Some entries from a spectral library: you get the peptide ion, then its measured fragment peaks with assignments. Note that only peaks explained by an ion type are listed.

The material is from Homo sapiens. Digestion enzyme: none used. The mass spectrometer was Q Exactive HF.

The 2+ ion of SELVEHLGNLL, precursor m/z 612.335
86.10 100 immonium L/I
110.07 12 immonium H
132.10 17 y(1)
189.09 44 a(2)
217.08 57 b(2)
245.19 8 y(2)
330.17 15 b(3)
795.44 7 y(7)
894.50 8 y(8)
979.48 24 b(9)
1007.59 15 y(9)
Confidence: 98%

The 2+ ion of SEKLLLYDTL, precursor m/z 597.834
84.08 21 immonium K-NH3
86.10 100 immonium L/I
132.10 40 y(1)
136.08 42 immonium Y
189.09 39 a(2)
215.14 11 y(2)-H2O
217.08 50 b(2)
227.17 11 internal LL
233.15 41 y(2)
279.10 11 internal YD
330.16 20 y(3)-H2O
355.27 8 internal KLL
380.14 8 internal YDT
440.25 7 b(4)-H2O
458.26 23 b(4)
468.35 8 internal KLLL
493.23 12 y(4)-H2O
571.34 29 b(5)
656.43 8 a(6)
684.43 21 b(6)
962.51 10 b(8)
Confidence: 99%